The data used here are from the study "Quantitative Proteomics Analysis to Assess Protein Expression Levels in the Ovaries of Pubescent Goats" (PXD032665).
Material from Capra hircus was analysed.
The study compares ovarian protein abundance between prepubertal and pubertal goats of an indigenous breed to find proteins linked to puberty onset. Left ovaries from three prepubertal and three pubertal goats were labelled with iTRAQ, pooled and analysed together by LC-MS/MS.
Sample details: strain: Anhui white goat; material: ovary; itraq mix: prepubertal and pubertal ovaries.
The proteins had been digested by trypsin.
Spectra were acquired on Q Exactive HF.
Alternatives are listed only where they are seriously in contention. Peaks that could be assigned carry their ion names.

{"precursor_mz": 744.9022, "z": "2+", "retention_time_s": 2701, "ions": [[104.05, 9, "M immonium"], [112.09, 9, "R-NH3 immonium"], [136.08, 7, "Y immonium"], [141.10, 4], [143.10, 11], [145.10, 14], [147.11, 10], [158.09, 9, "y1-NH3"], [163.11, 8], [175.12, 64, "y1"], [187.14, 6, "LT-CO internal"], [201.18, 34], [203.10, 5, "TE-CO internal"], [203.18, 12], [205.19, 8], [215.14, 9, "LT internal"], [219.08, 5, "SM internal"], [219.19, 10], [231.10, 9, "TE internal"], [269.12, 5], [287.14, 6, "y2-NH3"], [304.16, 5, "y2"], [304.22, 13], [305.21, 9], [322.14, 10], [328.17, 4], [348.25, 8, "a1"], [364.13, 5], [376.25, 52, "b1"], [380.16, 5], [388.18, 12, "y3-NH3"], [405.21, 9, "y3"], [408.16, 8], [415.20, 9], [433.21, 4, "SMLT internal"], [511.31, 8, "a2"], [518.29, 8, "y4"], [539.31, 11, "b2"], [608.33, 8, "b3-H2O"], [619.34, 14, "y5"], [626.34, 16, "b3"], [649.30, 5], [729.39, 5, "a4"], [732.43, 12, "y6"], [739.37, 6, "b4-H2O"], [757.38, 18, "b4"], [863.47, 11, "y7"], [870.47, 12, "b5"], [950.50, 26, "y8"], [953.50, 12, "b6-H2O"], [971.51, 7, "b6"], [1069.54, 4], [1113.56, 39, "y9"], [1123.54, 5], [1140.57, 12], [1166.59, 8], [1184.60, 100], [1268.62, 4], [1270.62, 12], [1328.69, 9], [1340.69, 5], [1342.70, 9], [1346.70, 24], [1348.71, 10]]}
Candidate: [iTRAQ8plex]-AYSMLTITER
Match probability: 99%
Precursor mass error: -4.2 ppm | Cleavages seen: 9 of 9 | Measured neutral mass: 1487.790 Da